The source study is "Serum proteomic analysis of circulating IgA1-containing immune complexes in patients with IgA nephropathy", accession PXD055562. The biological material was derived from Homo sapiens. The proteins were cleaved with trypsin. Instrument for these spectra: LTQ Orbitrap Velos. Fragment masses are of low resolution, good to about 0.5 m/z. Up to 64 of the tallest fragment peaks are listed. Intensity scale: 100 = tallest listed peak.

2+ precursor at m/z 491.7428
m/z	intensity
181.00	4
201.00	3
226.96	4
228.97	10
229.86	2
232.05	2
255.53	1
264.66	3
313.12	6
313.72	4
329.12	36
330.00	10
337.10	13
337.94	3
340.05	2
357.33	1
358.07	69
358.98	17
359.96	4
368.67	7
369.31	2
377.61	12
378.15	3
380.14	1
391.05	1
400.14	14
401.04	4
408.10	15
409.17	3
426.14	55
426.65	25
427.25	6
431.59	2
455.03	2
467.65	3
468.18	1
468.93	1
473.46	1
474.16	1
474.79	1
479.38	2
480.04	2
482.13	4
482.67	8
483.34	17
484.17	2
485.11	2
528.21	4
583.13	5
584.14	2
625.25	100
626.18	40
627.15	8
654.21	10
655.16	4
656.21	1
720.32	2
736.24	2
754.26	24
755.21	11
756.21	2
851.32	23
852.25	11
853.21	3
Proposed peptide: MPEPQAPGR [99%]
Backbone bonds with an ion: 7 of 8
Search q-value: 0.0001
Observed mass: 981.471 Da
Order taken from the database: G8-R9
Assignments: 201.00 = a2+; 228.97 = b2+; 232.05 = y2+; 264.66 = y5++; 313.12 = y6++; 329.12 = y3+; 358.07 = b3+; 358.98 = b3+ 13C; 377.61 = y7++; 400.14 = y4+; 401.04 = y4+ 13C; 426.14 = y8++; 482.67 = precursor-H2O++; 528.21 = y5+; 583.13 = b5+; 584.14 = b5+ 13C; 625.25 = y6+; 626.18 = y6+ 13C; 654.21 = b6+; 655.16 = b6+ 13C; 754.26 = y7+; 755.21 = y7+ 13C; 851.32 = y8+; 852.25 = y8+ 13C